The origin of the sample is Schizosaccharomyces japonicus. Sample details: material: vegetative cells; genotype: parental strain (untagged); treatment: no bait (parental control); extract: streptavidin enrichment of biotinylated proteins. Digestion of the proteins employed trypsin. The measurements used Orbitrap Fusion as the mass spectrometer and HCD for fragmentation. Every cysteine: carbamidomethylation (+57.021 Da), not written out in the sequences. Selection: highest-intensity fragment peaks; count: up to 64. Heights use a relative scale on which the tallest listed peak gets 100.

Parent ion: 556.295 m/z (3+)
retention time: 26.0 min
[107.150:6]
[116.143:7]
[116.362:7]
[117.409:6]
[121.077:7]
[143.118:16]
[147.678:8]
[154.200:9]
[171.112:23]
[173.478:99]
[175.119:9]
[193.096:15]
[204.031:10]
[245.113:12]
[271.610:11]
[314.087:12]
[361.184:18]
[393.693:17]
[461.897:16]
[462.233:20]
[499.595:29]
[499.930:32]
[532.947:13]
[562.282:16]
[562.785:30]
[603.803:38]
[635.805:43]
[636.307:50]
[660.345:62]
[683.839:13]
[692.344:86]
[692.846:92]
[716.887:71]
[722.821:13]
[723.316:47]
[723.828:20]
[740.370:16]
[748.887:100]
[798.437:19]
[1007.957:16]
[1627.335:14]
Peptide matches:
1. AVILM[Oxidation]SHLGRPN[Deamidated]GER (prob. 0.95)
Mods: oxidation on M5 and deamidation on N12
Chemical formula: C70H119N23O22S
Share of listed intensity explained: 67%
Bonds covered: 7 of 14
Precursor neutral mass: 1665.863 Da
Fragment matches: 175.12 is y1; 361.18 is y3; 393.69 is y7++; 562.28 is y10++; 635.81 is y11++; 692.34 is y12++; 461.90 is y12+++; 748.89 is y13++; 499.60 is y13+++; 171.11 is b2; 603.80 is y11-CH4SO++; 660.35 is y12-CH4SO++; 683.84 is y12-NH3++; 716.89 is y13-CH4SO++; 740.37 is y13-NH3++; 143.12 is a2; 462.23 is y12+++ 13C; 499.93 is y13+++ 13C; 636.31 is y11++ 13C; 692.85 is y12++ 13C